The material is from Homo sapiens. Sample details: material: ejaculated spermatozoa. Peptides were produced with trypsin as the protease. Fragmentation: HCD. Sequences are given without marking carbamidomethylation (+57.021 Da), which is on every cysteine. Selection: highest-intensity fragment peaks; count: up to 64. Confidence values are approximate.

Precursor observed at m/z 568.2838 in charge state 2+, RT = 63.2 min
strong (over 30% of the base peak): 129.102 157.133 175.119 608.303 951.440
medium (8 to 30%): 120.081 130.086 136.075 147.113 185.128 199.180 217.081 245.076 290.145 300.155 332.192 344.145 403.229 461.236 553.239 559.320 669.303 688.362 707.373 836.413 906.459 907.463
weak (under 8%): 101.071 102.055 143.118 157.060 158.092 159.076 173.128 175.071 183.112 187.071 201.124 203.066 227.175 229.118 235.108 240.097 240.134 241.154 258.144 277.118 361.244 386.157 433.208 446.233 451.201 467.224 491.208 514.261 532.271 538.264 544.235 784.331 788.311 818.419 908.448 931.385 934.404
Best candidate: AIDEVFEGQK
Posterior probability: 99%
Mods: none | Formula: C50H78N12O18 | Calculated mass: 1134.5557 Da | Mass error: -2.3 ppm | Intensity explained: 61% | Cleavages seen: 7 of 9 | Protein match: Ciliary microtubule inner protein 4 (CIMIP4, O43247) | Residues: 167-176 | Taxon: Homo sapiens | Neutral mass: 1134.553 Da
Fragment annotation: 101.071 Imm-Q | 102.055 Imm-E | 120.081 Imm-F | 129.102 y1-H2O | 130.086 y1-NH3 | 147.113 y1 | 157.133 a2 | 159.076 internal-EG-CO | 185.128 b2 | 187.071 internal-EG | 201.124 internal-ID-CO | 217.081 internal-DE-CO | 229.118 internal-ID | 245.076 internal-DE | 258.144 y2-NH3 | 277.118 internal-FE | 300.155 b3 | 332.192 y3 | 344.145 internal-DEV | 433.208 internal-VFEG | 461.236 y4 | 608.303 y5 | 707.373 y6 | 836.413 y7 | 951.440 y8